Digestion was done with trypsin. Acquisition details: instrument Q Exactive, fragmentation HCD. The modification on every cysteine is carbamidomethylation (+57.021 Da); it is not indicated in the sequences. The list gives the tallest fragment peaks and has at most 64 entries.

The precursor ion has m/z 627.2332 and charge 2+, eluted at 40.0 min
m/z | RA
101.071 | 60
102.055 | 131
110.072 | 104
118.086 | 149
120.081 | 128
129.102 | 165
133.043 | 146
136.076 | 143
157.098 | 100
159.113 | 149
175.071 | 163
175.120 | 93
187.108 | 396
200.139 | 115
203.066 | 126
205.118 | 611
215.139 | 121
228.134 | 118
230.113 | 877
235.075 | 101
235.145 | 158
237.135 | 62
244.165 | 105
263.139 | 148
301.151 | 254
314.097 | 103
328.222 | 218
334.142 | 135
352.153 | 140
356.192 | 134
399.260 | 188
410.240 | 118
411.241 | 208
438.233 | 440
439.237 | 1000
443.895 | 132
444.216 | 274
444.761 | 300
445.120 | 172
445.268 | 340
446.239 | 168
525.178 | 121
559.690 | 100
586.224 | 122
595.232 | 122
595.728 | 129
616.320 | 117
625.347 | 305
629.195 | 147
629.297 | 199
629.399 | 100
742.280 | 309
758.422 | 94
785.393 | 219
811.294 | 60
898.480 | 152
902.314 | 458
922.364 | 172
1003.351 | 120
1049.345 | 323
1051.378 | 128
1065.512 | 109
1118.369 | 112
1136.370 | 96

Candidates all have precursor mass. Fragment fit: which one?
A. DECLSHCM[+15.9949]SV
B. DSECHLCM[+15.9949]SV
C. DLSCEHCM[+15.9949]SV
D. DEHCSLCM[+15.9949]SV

Candidate B.

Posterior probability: 0.99
Fragment assignments: [(102.055, "immonium E"), (110.072, "immonium H"), (118.086, "y1"), (133.043, "immonium C(cam)"), (175.071, "a2"), (187.108, "y2-H2O"), (203.066, "b2"), (205.118, "y2"), (314.097, "b3-H2O"), (334.142, "y3-H2O"), (352.153, "y3"), (525.178, "b8++"), (559.690, "b9-H2O++"), (595.232, "parent-CH4SO++"), (629.195, "b5"), (742.280, "b6"), (902.314, "b7"), (922.364, "y7"), (1049.345, "b8"), (1118.369, "b9-H2O"), (1136.370, "b9")]